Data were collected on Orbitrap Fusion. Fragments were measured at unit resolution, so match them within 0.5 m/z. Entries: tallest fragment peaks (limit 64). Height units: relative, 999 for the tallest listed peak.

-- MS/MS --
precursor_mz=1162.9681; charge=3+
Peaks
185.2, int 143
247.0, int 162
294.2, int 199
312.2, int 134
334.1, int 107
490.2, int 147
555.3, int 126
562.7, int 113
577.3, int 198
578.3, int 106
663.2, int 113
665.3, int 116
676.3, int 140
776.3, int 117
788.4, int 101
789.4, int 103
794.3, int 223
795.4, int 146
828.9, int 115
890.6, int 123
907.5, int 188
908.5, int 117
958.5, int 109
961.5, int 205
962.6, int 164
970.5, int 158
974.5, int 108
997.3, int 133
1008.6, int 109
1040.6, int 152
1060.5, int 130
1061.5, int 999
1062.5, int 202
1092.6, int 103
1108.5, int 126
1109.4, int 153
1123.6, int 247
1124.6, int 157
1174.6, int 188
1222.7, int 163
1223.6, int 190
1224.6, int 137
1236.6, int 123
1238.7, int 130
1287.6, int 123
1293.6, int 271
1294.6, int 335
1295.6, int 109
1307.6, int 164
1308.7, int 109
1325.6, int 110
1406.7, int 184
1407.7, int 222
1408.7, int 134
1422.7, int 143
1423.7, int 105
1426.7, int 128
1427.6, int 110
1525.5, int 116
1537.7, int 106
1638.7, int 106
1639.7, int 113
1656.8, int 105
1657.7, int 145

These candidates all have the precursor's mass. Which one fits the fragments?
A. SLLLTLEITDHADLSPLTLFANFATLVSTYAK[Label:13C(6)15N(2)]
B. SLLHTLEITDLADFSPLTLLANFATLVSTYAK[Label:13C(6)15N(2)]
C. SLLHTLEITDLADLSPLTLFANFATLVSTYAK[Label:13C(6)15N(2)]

Which one? B, SLLHTLEITDLADFSPLTLLANFATLVSTYAK[Label:13C(6)15N(2)].

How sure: 0.99
Peak annotations:
mz,ion
490.2,y4
577.3,y5
665.3,b6
676.3,y6
776.3,b7-H2O or b14-H2O++
789.4,y7
794.3,b7
795.4,b7 13C
828.9,b15++
890.6,y8
907.5,b8
908.5,b8 13C
961.5,y9
1008.6,b9
1108.5,y10
1123.6,b10
1124.6,b10 13C
1222.7,y11
1236.6,b11
1293.6,y12
1307.6,b12
1308.7,b12 13C
1406.7,y13
1422.7,b13
1423.7,b13 13C
1656.8,b15